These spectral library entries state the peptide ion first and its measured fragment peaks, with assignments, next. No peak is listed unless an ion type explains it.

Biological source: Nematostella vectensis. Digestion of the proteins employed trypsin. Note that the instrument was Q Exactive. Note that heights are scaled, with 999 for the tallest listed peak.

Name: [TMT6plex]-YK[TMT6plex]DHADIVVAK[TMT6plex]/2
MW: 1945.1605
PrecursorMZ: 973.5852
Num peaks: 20
230.169 999 intact tag
376.274 487 y1
393.231 88 b1
447.311 464 y2
546.379 272 y3
645.446 150 y4
651.363 88 b7++
750.490 97 b2
758.529 229 y5
865.514 568 b3
873.558 86 y6
944.599 61 y7
1002.571 75 b4
1073.613 67 b5
1081.653 235 y8
1188.636 458 b6
1196.677 62 y9
1301.721 84 b7
1400.784 93 b8
1499.852 81 b9
Certainty: firm, 99%

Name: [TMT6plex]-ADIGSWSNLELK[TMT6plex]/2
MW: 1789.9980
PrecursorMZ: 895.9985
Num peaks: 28
159.089 82 W immonium
230.167 999 intact tag
273.209 129 a1
301.203 194 b1
376.271 546 y1
416.229 928 b2
489.354 355 y2
501.317 59 a3
529.312 222 b3
586.333 150 b4
618.395 196 y3
645.368 79 a5
673.363 219 b5
731.477 129 y4
831.445 84 a6
845.518 129 y5
859.441 141 b6
932.548 210 y6
946.469 87 b7
1060.513 201 b8
1118.626 125 y7
1173.595 147 b9
1205.657 80 y8
1262.677 244 y9
1302.637 258 b10
1375.761 183 y10
1415.716 128 b11
1490.787 91 y11
Certainty: firm, 99%

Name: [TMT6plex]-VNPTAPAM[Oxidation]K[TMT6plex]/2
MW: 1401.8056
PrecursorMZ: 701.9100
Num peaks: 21
230.169 999 intact tag
301.242 399 a1
329.237 375 b1
376.274 197 y1
415.285 203 a2
443.280 511 b2
459.311 109 y2-CH4SO
613.384 55 a4
627.400 620 y4-CH4SO
641.380 145 b4
684.421 83 a5
691.398 208 y4
694.400 109 b5-H2O
698.437 168 y5-CH4SO
712.416 316 b5
799.484 58 y6-CH4SO
880.504 48 b7
896.536 329 y7-CH4SO
960.533 92 y7
1010.579 190 y8-CH4SO
1074.571 52 y8
Certainty: firm, 99%

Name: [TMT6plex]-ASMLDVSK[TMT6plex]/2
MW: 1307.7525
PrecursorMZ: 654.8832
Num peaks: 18
230.169 999 intact tag
273.211 146 a1
301.206 210 b1
376.274 252 y1
388.238 126 b2
463.306 204 y2
491.283 62 a3
519.277 191 b3
562.374 328 y3
604.364 36 a4
632.360 98 b4
677.400 155 y4
747.387 478 b5
790.485 113 y5
846.456 122 b6
921.526 64 y6
933.487 67 b7
1008.555 161 y7
Certainty: firm, 99%

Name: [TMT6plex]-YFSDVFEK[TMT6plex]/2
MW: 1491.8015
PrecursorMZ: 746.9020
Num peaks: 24
120.080 73 F immonium
136.074 31 Y immonium
230.167 999 intact tag
365.234 167 a1
376.271 321 y1
393.228 320 b1
505.312 137 y2
512.301 53 a2
540.295 121 b2
627.326 56 b3
652.378 181 y3
724.343 23 b4-H2O
737.891 40 precursor-H2O++
742.352 543 b4
751.445 250 y4
813.423 25 a5
841.418 194 b5
866.471 70 y5
953.502 130 y6
960.492 33 a6
988.484 106 b6
1089.531 20 a7
1100.569 186 y7
1117.524 111 b7
Certainty: firm, 99%